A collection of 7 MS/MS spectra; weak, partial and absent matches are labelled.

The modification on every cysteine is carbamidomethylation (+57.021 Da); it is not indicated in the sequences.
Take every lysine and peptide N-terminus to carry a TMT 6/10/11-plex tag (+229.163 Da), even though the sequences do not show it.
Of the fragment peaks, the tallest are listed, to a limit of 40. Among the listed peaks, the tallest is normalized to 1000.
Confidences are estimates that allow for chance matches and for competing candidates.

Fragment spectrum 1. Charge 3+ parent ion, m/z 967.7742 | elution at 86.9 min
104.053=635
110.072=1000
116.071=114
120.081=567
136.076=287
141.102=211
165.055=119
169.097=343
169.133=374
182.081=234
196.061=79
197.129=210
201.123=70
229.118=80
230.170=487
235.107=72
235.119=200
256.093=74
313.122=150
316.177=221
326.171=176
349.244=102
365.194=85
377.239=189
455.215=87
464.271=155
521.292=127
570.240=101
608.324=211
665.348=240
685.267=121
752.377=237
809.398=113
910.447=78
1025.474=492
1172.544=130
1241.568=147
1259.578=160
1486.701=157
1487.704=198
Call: FSSSGGGGGGGRFSSSSGYGGGSSRVCGR picked at isotope +1 - possible
Peaks accounted for: {"b1": 377.239, "b2": 464.271, "b6": 752.377, "b7": 809.398, "a1": 349.244, "immonium F": 120.081, "immonium Y": 136.076, "cleaved tag": 230.170}

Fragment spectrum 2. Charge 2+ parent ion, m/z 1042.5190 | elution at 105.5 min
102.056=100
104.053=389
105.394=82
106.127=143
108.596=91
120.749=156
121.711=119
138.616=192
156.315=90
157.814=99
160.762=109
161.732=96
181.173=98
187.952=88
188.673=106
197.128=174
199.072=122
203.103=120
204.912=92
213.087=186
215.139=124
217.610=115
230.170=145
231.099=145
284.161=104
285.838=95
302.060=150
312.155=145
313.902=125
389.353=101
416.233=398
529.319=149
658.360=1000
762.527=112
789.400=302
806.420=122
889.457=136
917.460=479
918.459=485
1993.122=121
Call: ADLEMQIESLTEELAY - likely
Peaks accounted for: {"b2": 416.233, "b3": 529.319, "b4": 658.360, "b5": 789.400, "b6": 917.460, "immonium E": 102.056, "immonium M": 104.053, "cleaved tag": 230.170, "b6 M+1": 918.459}

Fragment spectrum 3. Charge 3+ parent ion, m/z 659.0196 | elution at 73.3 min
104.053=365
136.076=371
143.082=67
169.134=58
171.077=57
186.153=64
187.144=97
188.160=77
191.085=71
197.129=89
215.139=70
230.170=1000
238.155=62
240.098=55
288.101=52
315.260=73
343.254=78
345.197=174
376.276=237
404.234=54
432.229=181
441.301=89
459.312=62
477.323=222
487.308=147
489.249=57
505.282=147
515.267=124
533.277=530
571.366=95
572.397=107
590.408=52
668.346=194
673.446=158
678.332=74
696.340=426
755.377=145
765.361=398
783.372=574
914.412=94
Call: DSTYSMSSTLT(-18.01)LTK - likely
Peaks accounted for: {"y1": 376.276, "y2": 477.323, "y3": 590.408, "y4": 673.446, "b1": 345.197, "b2": 432.229, "b3": 533.277, "b4": 696.340, "b5": 783.372, "b6": 914.412, "y2-H2O": 459.312, "y3-H2O": 572.397, "b3-H2O": 515.267, "b4-H2O": 678.332, "b5-H2O": 765.361, "a2": 404.234, "a3": 505.282, "a4": 668.346, "a5": 755.377, "int LT(-18.01)-CO": 169.134, "int TL-CO": 187.144, "int LT(-18.01)": 197.129, "int TL": 215.139, "immonium M": 104.053, "immonium Y": 136.076, "cleaved tag": 230.170}

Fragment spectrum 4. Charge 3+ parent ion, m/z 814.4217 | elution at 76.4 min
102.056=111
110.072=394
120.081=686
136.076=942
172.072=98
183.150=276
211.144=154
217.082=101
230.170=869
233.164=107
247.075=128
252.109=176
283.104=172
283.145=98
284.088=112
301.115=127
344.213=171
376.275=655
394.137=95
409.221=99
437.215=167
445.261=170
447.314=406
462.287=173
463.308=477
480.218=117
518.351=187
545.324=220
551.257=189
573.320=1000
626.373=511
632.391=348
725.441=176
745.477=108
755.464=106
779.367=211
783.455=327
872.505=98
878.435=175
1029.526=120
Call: NTQPIM(+15.99)NTNGSYFVYSK picked at isotope +3 - confident
Peaks accounted for: {"y1": 376.275, "y2": 463.308, "y3": 626.373, "y4": 725.441, "y5": 872.505, "b1": 344.213, "b2": 445.261, "b3": 573.320, "b5": 783.455, "a3": 545.324, "a5": 755.464, "int NG": 172.072, "int PI-CO": 183.150, "int PI": 211.144, "immonium F": 120.081, "immonium Y": 136.076, "cleaved tag": 230.170}

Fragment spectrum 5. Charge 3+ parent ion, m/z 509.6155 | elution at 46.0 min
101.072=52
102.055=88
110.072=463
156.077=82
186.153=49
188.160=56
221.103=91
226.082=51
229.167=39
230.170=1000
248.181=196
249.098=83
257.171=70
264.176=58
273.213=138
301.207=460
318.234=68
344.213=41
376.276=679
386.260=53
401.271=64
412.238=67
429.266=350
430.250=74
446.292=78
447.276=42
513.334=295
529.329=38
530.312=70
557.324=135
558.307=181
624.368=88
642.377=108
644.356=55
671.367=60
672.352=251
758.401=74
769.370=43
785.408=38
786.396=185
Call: AQQN(+0.98)NVEHK - possible; else AQQ(+0.98)NNVEHK - unlikely; else AQQNN(+0.98)VEHK - unlikely; else AQ(+0.98)QNNVEHK - unlikely
Peaks accounted for, assuming the first: {"y1": 376.276, "y2": 513.334, "y2²⁺": 257.171, "y3": 642.377, "b1": 301.207, "b2": 429.266, "b3": 557.324, "b4": 672.352, "b5": 786.396, "y3-H2O": 624.368, "b2-NH3": 412.238, "b5-NH3": 769.370, "a1": 273.213, "a2": 401.271, "a3": 529.329, "a4": 644.356, "a5": 758.401, "immonium Q": 101.072, "immonium E": 102.055, "immonium H": 110.072, "cleaved tag": 230.170}

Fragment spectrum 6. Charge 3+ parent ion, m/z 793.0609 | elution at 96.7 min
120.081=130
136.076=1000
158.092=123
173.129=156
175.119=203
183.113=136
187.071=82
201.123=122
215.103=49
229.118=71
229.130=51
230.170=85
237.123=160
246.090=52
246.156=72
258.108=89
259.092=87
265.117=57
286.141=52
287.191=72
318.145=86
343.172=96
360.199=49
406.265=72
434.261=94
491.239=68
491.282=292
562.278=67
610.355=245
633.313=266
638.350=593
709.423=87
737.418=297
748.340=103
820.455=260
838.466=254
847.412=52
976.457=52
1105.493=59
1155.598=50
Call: GFGFVTYATVEEVDAAMNAR - confident
Peaks accounted for: {"y1": 175.119, "y2": 246.156, "y3": 360.199, "y4": 491.239, "y5": 562.278, "y6": 633.313, "y7": 748.340, "y8": 847.412, "y9": 976.457, "y10": 1105.493, "b1": 287.191, "b2": 434.261, "b3": 491.282, "b4": 638.350, "b5": 737.418, "b6": 838.466, "y1-NH3": 158.092, "y2-NH3": 229.130, "y3-NH3": 343.172, "b6-H2O": 820.455, "b9-H2O": 1155.598, "a2": 406.265, "a4": 610.355, "a5": 709.423, "int VT-CO": 173.129, "int VT-H2O": 183.113, "int DA": 187.071, "int VT": 201.123, "int VD": 215.103, "int VE": 229.118, "int TY-CO": 237.123, "int MN": 246.090, "int DAA": 258.108, "int EE": 259.092, "int TY": 265.117, "int VDA": 286.141, "immonium F": 120.081, "immonium Y": 136.076, "cleaved tag": 230.170}

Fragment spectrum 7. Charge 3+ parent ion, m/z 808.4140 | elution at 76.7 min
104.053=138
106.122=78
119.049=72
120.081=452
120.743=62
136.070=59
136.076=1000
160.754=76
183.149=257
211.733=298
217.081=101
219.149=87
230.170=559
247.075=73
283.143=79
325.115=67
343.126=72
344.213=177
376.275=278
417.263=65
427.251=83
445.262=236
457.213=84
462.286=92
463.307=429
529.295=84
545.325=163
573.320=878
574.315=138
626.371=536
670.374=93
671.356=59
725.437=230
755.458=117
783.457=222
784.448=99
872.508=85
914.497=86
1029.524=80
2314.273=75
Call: NTQPIMN(+0.98)TNGSYFVYSK - likely; else NTQPIMNTN(+0.98)GSYFVYSK - unlikely
Peaks accounted for, assuming the first: {"y1": 376.275, "y2": 463.307, "y3": 626.371, "y4": 725.437, "y5": 872.508, "b1": 344.213, "b2": 445.262, "b3": 573.320, "b4": 670.374, "b5": 783.457, "b6": 914.497, "b7": 1029.524, "b2-H2O": 427.251, "a2": 417.263, "a3": 545.325, "a5": 755.458, "int N(+0.98)T": 217.081, "int MN(+0.98)": 247.075, "int PIMN(+0.98)": 457.213, "immonium M": 104.053, "immonium F": 120.081, "immonium Y": 136.076, "cleaved tag": 230.170}

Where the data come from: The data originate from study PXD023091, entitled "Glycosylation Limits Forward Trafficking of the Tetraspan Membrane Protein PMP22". The analysed material came from Homo sapiens. The study asks how N-glycosylation and ER quality control factors limit plasma membrane trafficking of PMP22 and its Charcot-Marie-Tooth disease variants. Myc-tagged wild type, glycosylation-deficient N41Q and unstable L16P PMP22 were expressed in HEK293 cells and co-immunoprecipitated with anti-myc beads; interacting proteins were quantified by TMT 6-plex against mock (untagged) controls. Experimental condition: strain: HEK293; material: cell lysate; treatment: anti-myc co-immunoprecipitation (PMP22 bait); extract: anti-myc immunoprecipitate; method: TMT 6-plex, MudPIT LC-MS/MS. Proteins were digested with trypsin. Fragmentation type: HCD.